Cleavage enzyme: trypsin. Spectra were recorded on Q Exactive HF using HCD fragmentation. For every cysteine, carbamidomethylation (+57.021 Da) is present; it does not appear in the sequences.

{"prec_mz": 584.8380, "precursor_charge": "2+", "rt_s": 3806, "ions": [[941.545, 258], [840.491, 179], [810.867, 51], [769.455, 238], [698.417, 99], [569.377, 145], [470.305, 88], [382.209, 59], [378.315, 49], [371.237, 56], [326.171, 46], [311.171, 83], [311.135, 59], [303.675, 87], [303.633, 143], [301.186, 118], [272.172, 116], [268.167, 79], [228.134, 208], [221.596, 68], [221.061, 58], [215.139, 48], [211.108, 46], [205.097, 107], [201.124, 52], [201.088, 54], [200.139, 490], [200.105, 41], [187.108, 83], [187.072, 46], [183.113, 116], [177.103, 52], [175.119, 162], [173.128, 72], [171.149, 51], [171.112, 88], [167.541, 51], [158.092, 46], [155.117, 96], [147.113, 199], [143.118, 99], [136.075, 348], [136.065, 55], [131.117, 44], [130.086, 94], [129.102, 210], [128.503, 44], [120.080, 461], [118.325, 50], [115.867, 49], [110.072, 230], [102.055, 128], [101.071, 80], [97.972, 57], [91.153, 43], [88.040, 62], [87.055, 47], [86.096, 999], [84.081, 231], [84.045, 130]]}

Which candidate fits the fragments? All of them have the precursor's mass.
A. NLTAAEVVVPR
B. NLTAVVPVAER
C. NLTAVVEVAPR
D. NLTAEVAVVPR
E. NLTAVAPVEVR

A, peptide NLTAAEVVVPR. Matches among the b and y ions: 10 for A, 5 for B, 6 for C, 8 for D and 5 for E.

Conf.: very high
Annotated peaks: {"imm. E-H2O": 84.045, "imm. L/I": 86.096, "a1": 87.055, "imm. E": 102.055, "y1-NH3": 158.092, "y1": 175.119, "a2": 200.139, "internal AE": 201.088, "b2-NH3": 211.108, "internal LT": 215.139, "b2": 228.134, "y2": 272.172, "a3": 301.186, "b3-H2O": 311.171, "y3": 371.237, "b4-H2O": 382.209, "y4": 470.305, "y5": 569.377, "y6": 698.417, "y7": 769.455, "y8": 840.491, "y9": 941.545}